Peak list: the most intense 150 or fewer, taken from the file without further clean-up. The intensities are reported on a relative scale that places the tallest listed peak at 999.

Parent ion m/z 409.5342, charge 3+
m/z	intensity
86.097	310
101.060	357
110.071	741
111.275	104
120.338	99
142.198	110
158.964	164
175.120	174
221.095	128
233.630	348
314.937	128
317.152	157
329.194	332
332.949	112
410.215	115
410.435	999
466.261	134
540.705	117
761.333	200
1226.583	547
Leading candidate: SLRDDSSHGPR
Probability correct: 90%
PTMs: none; Elemental formula: C48H79N19O19; Monoisotopic mass: 1225.5800 Da; Precursor mass error: +0.7 ppm; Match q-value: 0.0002
Marked peaks:
| m/z | ion |
|---|---|
| 86.10 | Imm-L/I |
| 110.07 | Imm-H |
| 175.12 | y1 |
| 233.63 | y4++ |
| 329.19 | y3 |
| 466.26 | y4 |
| 761.33 | b7 |
| 1226.58 | p |

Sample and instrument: Species of origin: Pseudomonas aeruginosa BWHPSA046. Sample conditions: strain: PAO1; material: total cell lysate; extract: streptavidin enrichment of desthiobiotin-clicked proteins. Protease: trypsin. The experiment used Q Exactive Plus as its mass spectrometer. Fragments with a clear isotope pattern were recalculated as singly charged ions.